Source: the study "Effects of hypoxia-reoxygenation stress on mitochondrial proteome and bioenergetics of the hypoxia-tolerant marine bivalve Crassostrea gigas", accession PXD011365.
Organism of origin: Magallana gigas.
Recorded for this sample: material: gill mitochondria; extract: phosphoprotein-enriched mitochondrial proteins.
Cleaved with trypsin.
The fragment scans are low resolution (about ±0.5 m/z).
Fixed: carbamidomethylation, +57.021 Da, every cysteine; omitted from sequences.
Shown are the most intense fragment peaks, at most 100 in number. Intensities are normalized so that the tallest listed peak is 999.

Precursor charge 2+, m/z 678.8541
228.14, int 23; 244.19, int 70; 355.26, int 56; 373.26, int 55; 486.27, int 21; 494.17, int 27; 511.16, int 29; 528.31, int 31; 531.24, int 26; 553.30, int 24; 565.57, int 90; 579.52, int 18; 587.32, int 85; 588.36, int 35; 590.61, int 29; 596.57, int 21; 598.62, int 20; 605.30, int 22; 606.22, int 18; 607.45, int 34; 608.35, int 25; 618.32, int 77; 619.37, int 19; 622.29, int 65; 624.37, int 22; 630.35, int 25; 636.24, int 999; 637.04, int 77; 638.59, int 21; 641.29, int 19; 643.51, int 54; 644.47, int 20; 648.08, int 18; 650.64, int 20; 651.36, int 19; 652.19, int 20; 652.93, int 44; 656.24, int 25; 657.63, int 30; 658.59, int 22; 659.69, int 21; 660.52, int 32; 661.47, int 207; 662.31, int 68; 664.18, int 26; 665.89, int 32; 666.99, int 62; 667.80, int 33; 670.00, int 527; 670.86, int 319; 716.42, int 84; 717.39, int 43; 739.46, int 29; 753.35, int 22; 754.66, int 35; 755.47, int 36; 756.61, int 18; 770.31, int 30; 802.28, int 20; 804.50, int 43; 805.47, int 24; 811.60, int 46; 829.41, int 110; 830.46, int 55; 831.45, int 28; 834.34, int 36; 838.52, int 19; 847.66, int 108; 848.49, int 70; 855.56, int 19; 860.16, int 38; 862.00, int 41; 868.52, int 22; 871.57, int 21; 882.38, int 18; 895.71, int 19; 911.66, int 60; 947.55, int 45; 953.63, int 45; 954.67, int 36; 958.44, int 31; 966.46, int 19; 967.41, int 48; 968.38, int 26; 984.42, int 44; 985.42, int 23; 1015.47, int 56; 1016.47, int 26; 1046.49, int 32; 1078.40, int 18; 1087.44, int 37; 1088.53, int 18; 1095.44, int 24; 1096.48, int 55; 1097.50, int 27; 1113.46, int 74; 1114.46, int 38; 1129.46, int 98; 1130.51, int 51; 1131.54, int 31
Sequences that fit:
1) LNNGELETLEPK: very high
PTMs: none; Elemental formula: C58H97N15O22; Calculated mass: 1355.6933 Da; Explained intensity: 34%; Source protein: Platelet-activating factor acetylhydrolase IB subunit beta (CGI_10028126, K1QNQ0); Taxon: Magallana gigas; Neutral mass: 1355.694 Da; Residues whose order the peaks leave open: L1-N2, P11-K12
Matched peaks: b2 (228.14); y2 (244.19); y3 (373.26); y4 (486.27); b5-NH3 (511.16); b5 (528.31); y10^2 (565.57); y5 (587.32); y5 iso1 (588.36); b6 (641.29); precursor-H2O^2 (670.00); y6 (716.42); y6 iso1 (717.39); b7-NH3 (753.35); b7 (770.31); y7 (829.41); y7 iso1 (830.46); y8 (958.44); b9-NH3 (967.41); b9-NH3 iso1 (968.38); b9 (984.42); b9 iso1 (985.42); y9 (1015.47); y9 iso1 (1016.47); b10-H2O (1095.44); b10-NH3 (1096.48); b10-NH3 iso1 (1097.50); b10 (1113.46); b10 iso1 (1114.46); y10 (1129.46); y10 iso1 (1130.51)